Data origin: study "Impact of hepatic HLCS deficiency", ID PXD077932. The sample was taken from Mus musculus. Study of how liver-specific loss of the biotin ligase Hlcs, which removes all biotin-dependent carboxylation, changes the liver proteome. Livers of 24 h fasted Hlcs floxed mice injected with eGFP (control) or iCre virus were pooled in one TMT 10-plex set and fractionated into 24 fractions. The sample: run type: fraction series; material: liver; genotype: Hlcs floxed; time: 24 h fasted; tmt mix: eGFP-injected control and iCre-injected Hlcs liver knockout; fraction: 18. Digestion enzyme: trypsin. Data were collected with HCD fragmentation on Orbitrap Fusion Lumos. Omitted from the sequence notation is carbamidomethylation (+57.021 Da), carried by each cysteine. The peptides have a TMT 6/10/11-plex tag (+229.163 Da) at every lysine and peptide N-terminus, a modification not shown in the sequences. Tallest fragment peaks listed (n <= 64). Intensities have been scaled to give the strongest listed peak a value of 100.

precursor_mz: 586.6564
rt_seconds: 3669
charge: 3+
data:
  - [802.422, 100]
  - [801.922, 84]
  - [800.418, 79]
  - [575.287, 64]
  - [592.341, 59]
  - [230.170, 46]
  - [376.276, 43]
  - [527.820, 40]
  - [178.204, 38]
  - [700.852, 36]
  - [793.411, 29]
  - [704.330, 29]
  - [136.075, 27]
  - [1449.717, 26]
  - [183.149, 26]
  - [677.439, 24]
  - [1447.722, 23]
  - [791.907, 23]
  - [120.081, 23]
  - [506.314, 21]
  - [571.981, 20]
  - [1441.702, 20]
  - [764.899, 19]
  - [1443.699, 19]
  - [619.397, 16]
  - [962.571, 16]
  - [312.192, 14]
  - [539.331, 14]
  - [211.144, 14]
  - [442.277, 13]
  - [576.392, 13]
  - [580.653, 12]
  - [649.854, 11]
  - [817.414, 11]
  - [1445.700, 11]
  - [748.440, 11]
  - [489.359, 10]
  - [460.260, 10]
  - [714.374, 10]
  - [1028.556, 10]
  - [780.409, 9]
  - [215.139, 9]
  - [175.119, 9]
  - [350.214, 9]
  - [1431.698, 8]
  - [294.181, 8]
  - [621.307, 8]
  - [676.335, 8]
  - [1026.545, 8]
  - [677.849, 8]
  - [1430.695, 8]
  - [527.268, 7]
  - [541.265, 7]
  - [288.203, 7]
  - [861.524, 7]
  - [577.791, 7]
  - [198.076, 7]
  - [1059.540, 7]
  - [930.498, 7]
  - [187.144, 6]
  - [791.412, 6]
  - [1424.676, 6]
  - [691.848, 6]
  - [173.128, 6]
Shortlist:
  TEDELLETSLK plus a sodium ion in place of a proton (+21.982 Da), site not determined (strong)
From protein: Carboxylesterase 1D (Ces1d, Q8VCT4); Location: 289-299; Taxon: Mus musculus
Peak identities: y1 376.276, y2 489.359, y3 576.392, y4 677.439, y7²⁺ 527.820, y8²⁺ 592.341, y9²⁺ 649.854, y10²⁺ 714.374, b2 460.260, b3 575.287, b4 704.330, b5 817.414, b6 930.498, a4 676.335, prec-H2O³⁺ 580.653, cleaved tag 230.170